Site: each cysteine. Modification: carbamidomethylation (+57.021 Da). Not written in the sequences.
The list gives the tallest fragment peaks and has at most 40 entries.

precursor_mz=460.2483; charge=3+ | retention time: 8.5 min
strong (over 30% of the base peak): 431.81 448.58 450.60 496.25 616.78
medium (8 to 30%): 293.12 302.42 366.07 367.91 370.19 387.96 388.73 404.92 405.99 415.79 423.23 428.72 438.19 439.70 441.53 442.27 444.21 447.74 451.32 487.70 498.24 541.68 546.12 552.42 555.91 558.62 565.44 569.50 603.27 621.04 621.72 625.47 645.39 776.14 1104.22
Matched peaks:
645.39	y5
388.73	y6(2+) +M
621.72	y10(2+)
603.27	b5
367.91	b6(2+) +M
431.81	b7(2+) +Q
616.78	b10(2+) +EIK
555.91	y9-H2O(2+)
293.12	b5-H2O(2+)
302.42	b5(2+) or y7(3+)
370.19	b3-H2O or y3-H2O
496.25	y8(2+) or b8(2+)
Proposed sequence: HIHSQMQEIKK [very strong, 99%]
Theoretical neutral mass: 1377.7187 Da | Matched intensity: 43% | Backbone bonds with an ion: 5 of 10 | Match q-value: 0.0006

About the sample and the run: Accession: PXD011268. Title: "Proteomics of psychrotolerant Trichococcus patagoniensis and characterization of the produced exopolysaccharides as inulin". Sample species: Trichococcus patagoniensis. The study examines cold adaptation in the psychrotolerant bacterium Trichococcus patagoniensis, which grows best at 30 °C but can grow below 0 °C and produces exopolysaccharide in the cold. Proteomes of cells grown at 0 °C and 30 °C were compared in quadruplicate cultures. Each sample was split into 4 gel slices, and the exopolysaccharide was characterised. The sample: strain: DSM 18806T; material: cells; treatment: growth at 0 °C; extract: French press lysate, in-gel tryptic digest; fraction: gel slice c. The enzyme used for digestion was trypsin. Spectra were acquired by CID fragmentation; the instrument was LTQ Orbitrap. Low-resolution MS/MS; allow 0.5 m/z on fragment masses.